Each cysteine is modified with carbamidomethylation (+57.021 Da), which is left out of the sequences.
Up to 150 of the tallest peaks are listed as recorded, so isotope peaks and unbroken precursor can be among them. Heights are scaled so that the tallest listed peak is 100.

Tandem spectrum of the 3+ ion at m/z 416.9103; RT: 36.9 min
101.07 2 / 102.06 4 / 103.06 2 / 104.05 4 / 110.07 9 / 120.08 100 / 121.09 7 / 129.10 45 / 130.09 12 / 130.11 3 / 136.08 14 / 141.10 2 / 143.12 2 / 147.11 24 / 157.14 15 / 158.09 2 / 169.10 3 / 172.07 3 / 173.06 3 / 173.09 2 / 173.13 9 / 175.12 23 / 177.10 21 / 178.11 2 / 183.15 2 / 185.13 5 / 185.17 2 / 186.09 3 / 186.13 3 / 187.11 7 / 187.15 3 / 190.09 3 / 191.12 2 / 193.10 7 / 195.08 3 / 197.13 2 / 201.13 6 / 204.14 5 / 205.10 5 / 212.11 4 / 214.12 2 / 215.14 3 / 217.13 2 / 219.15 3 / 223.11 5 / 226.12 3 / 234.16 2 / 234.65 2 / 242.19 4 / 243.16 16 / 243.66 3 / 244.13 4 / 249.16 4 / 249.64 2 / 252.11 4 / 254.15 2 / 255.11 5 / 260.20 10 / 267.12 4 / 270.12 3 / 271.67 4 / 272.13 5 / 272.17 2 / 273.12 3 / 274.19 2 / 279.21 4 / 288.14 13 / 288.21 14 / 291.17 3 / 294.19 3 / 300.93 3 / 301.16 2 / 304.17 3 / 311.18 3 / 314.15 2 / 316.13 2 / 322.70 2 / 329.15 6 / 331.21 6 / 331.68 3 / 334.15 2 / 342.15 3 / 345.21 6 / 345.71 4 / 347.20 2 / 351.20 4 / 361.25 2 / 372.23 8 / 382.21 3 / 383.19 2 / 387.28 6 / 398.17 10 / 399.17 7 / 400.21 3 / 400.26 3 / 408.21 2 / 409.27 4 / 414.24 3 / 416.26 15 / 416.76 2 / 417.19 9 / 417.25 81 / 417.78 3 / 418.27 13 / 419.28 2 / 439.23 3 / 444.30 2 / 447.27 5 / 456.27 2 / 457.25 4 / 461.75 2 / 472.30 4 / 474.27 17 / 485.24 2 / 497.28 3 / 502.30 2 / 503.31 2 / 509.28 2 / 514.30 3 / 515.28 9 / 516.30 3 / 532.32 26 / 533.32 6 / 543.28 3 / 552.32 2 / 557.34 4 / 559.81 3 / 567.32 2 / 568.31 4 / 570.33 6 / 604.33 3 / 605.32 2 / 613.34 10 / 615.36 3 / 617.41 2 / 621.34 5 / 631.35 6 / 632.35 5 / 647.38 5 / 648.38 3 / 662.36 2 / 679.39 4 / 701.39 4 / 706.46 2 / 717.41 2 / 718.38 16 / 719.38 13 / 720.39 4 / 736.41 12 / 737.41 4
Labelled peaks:
147.11,y1 +K
260.20,y2 +I
361.25,y3 +T
532.32,y5 +NG
679.39,y6 +F
736.41,y7 +G
568.31,y11 2+
242.19,b2 +LK
414.24,b4 +DG
570.33,b6 +VG
717.41,b7 +F
129.10,y1-H2O
130.09,y1-NH3
400.26,y4-H2O
201.13,y4-NH3 2+
514.30,y5-H2O
515.28,y5-NH3
662.36,y6-NH3
331.68,y6-NH3 2+
559.81,y11-NH3 2+
552.32,b6-H2O
214.12,int(GVG)
255.11,int(NGT-H2O)
272.13,int(DGV)
273.12,int(NGT)
301.16,int(KDG)
329.15,int(DGVG)
120.08,Imm-F
121.09,Imm-F 13C
130.11,y1-H2O 13C
533.32,y5 13C
737.41,y7 13C
Sequence: LKDGVGFNGTIK - confident
Monoisotopic mass: 1247.6874 Da; Error: +17.3 ppm; Share of listed intensity explained: 34%; Backbone bonds with an ion: 9 of 11; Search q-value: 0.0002; Source protein: Putative D-methionine-binding lipoprotein MetQ (BTBSAS_10049, A0A1D2LW49); Location: 160-171; Protein's organism: Brochothrix thermosphacta

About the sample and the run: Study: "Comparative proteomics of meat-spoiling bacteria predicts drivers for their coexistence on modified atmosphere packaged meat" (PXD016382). Sample conditions: material: bacterial cells; medium: meat simulation medium; time: exponential growth phase. The proteins underwent trypsin digestion. MS instrument: Q Exactive HF-X | fragmentation: HCD.